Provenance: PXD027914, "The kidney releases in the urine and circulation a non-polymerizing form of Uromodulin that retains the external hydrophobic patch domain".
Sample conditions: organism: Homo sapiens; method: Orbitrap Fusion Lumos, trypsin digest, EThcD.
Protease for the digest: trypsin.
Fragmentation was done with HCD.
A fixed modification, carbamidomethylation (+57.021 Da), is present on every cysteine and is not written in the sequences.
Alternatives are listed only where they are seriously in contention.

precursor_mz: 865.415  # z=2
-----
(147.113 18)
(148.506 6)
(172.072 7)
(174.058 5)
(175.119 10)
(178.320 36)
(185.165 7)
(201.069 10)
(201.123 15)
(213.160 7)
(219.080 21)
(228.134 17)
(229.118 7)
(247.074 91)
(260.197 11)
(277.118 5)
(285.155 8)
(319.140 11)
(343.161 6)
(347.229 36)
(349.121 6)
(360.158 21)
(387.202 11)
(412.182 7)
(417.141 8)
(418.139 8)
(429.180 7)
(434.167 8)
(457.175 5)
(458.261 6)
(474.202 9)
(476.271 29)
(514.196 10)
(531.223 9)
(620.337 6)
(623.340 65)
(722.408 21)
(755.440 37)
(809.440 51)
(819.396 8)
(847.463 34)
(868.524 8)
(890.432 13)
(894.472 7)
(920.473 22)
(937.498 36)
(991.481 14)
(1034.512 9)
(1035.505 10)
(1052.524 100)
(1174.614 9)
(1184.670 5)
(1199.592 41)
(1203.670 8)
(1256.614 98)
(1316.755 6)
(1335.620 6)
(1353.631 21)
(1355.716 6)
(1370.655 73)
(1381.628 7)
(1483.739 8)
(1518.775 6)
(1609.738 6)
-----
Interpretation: MDINGFDQSVFESIK
Assignment confidence: strong, 90%
Elemental formula: C76H116N18O26S
Bond coverage: 13 of 14
Peak annotations: y9 (1052.524), y11 (1256.614), b2 (247.074), y12 (1370.655), y5 (623.340), y7 (809.440), y10 (1199.592), y3 (347.229), y8 (937.498), y4 (476.271), y8-NH3 (920.473), y6 (722.408), y12-NH3 (1353.631), b3 (360.158), a2 (219.080), y1 (147.113), IN internal (228.134), SI internal (201.123), NGF internal (319.140), y2 (260.197), b5-NH3 (514.196), y9-NH3 (1035.505), b4 (474.202), b5 (531.223), y9-H2O (1034.512), ING internal (285.155), NGFD internal (434.167), y13 (1483.739), DI internal (229.118), NG internal (172.072), DIN internal (343.161), y4-H2O (458.261), FE internal (277.118), b4-NH3 (457.175)